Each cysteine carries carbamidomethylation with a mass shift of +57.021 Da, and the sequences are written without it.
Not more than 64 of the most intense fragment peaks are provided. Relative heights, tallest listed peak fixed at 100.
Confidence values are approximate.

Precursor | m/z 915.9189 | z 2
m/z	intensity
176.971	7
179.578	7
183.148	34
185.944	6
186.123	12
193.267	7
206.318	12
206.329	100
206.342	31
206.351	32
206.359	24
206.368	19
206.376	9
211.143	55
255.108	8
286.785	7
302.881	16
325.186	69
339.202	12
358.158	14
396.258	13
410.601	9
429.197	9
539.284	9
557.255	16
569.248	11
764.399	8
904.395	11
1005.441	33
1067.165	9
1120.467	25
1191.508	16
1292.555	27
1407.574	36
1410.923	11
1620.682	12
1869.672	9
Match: [Delta:H(2)C(2)]-IANVDTADTATYYCAR (0.85)
Monoisotopic mass: 1829.8254 Da; Intensity explained: 45%; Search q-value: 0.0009
Fragment annotation:
- 325.186: b3
- 211.143: b2
- 1407.574: y12
- 183.148: a2
- 1005.441: y8
- 1292.555: y11
- 1120.467: y9
- 1191.508: y10
- 1620.682: y14
- 569.248: y4
- 904.395: y7
- 539.284: b5

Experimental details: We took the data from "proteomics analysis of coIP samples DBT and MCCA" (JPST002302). Organism of origin: Mus musculus. Sample details: genotype: wild type; treatment: IgG control pull-down. Enzyme used for proteolysis: trypsin. The mass spectrometer used was Q Exactive, with HCD as the fragmentation method.